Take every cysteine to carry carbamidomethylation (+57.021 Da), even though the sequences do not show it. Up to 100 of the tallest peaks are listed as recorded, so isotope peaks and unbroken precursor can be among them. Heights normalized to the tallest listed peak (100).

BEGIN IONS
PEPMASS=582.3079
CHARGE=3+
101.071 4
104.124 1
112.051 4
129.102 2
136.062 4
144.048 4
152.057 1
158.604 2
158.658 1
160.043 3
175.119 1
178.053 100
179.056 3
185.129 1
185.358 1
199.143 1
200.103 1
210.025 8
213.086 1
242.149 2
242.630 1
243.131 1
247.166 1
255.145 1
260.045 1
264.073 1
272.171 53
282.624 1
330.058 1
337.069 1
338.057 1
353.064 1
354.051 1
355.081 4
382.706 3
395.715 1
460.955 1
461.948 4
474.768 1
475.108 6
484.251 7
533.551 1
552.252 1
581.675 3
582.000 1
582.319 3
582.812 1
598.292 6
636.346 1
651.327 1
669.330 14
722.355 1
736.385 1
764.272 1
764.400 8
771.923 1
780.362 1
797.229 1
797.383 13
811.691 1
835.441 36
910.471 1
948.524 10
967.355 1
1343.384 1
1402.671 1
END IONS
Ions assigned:
m/z 175.119: y1
m/z 272.171: y2
m/z 484.251: y4
m/z 242.630: y4 2+
m/z 598.292: y5
m/z 669.330: y6
m/z 797.383: y7
m/z 910.471: y8
m/z 636.346: b7
m/z 764.400: b8
m/z 382.706: b8 2+
m/z 835.441: b9
m/z 948.524: b10
m/z 474.768: b10 2+
m/z 255.145: y2-NH3
m/z 780.362: y7-NH3
m/z 722.355: y14-H2O 2+
m/z 185.129: internal AL
m/z 200.103: internal AQ
m/z 213.086: internal PD
m/z 242.149: internal LQ
m/z 101.071: imm. Q
Candidate peptides: {"IVAHGSAQALQANPDPR": "99%"}
Mods: none
Molecular formula: C74H121N25O24
Monoisotopic mass: 1743.9016 Da
Explained intensity: 49%
Backbone bonds with an ion: 9 of 16
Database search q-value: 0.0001
Protein match: Intermembrane phospholipid transport system ATP-binding protein MlaF (mlaF, P63388)
Location: 223-239
Taxon: Escherichia coli
Measured neutral mass: 1743.902 Da

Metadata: organism=Escherichia coli. Sample conditions: strain: chi1488 (minicell-producing); material: minicells (cell poles); extract: anti-GFP pull-down of MS2-GFP-bound RNA, on-bead tryptic digest. Cleaved with trypsin. The spectra were recorded on Q Exactive Plus. The peak lists were processed by MaxQuant, which moves fragments of known charge to their 1+ m/z.